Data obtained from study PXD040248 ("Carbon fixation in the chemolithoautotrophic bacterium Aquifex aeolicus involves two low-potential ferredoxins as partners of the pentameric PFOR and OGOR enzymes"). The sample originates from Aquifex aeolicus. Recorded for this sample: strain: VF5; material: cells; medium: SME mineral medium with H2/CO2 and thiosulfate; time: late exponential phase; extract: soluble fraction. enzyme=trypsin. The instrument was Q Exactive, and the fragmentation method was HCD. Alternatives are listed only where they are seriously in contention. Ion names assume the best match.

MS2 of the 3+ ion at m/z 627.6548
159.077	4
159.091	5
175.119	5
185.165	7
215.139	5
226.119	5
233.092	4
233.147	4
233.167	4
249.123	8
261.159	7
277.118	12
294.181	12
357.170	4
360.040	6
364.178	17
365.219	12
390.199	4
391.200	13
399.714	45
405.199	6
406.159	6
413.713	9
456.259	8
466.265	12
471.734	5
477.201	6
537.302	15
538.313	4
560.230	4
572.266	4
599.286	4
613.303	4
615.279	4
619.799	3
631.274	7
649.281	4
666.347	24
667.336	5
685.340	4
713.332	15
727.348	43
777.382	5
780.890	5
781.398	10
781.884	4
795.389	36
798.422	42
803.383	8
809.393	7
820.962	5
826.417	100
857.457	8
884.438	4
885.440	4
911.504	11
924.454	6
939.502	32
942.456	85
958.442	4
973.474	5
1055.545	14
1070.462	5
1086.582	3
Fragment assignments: internal IF-CO (233.167), internal FE-CO (249.123), internal IF (261.159), internal FE (277.118), y2 (294.181), b6++ (364.178), y3 (365.219), internal IFE (390.199), internal ATAF (391.200), b7-NH3++ (405.199), internal FEE (406.159), b7++ (413.713), y4 (466.265), y8++ (471.734), internal FEEA (477.201), y5 (537.302), b5 (613.303), y6 (666.347), b6 (727.348), y7-H2O (777.382), y7 (795.389), a7 (798.422), b7-NH3 (809.393), b7 (826.417), y15++ (884.438), a8 (911.504), y8-H2O (924.454), b8 (939.502), y8 (942.456), y9 (1055.545), b9 (1086.582)
Best hit: INNRDNVIFEEATAFK (prob. 0.99)
Monoisotopic mass: 1879.9428 Da
Precursor mass error: -0.1 ppm
Cleavages seen: 11 of 15
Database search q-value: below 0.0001
From protein: Uncharacterized RNA methyltransferase aq_257 (aq_257, O66617)
Precursor neutral mass: 1879.943 Da